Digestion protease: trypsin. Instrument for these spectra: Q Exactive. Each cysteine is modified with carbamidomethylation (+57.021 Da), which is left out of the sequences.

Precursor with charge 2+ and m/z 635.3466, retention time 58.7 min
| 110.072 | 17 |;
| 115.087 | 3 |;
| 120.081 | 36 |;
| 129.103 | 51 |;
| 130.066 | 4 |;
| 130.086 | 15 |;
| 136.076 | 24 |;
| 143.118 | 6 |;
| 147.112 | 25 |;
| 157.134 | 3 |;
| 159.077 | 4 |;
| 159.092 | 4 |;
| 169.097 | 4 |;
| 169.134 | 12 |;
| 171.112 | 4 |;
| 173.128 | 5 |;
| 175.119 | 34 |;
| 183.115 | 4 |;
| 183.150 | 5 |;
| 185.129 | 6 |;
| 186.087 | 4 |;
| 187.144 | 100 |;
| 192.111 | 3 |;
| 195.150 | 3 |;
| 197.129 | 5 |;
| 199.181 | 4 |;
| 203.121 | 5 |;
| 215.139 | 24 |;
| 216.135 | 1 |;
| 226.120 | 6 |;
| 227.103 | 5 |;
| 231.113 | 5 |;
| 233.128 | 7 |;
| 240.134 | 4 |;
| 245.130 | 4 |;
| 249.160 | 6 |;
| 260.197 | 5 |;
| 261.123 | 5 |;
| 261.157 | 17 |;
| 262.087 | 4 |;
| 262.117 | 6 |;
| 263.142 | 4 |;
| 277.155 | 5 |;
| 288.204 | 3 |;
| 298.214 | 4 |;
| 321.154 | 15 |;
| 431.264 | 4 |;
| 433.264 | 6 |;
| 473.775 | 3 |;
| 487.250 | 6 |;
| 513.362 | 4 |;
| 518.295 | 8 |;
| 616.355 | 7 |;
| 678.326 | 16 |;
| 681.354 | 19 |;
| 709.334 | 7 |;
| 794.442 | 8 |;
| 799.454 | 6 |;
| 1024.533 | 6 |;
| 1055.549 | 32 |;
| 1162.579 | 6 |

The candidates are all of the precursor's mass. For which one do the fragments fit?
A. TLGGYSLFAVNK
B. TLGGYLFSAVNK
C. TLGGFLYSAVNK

C, sequence TLGGFLYSAVNK. Count the b and y ions that match: 5 for A, 6 for B and 8 for C.

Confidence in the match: 99%
Matched peaks: imm. F at 120.081; y1-18 at 129.103; y1-17 at 130.086; imm. Y at 136.076; int(LG-28) at 143.118; y1 at 147.112; int(SA) at 159.077; int(LG) at 171.112; a2 at 187.144; b2-18 at 197.129; b2 at 215.139; int(LY-28) at 249.160; y2 at 261.157; int(GGF) at 262.117; int(LY) at 277.155; y4 at 431.264; y5 at 518.295; y6 at 681.354; y7 at 794.442; y10 at 1055.549